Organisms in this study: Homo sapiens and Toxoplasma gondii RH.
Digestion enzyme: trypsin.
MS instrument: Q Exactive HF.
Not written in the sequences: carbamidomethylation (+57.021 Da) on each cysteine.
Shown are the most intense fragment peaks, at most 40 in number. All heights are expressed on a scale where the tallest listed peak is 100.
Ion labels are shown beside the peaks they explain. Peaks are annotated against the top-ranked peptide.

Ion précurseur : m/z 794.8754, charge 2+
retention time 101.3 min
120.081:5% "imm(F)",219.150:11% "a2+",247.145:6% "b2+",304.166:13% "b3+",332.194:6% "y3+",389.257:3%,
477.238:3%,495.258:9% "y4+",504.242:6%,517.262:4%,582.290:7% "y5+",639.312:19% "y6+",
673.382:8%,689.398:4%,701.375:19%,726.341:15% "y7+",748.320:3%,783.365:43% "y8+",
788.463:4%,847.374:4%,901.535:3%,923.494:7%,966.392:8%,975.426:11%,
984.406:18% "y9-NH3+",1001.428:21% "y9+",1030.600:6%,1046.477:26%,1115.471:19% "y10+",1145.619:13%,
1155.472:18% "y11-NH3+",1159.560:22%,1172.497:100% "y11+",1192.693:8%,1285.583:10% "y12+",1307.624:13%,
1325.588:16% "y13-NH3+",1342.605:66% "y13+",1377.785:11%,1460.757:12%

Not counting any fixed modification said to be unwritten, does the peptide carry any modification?
Yes. Present: dioxidation on W7.

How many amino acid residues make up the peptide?
15 residues long.

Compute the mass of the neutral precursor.
(m/z − 1.00728) × 2 = 1587.736 Da.

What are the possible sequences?
FVGLGNW(+31.99)GSGSYGQK (good)

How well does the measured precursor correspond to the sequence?
From the calculated m/z, 794.8732, an error of +2.8 ppm follows.

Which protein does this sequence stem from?
acid phosphatase (BN1205_070530, A0A0F7VDV9, Toxoplasma gondii), residues 54 to 68.

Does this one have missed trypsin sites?
Zero missed sites.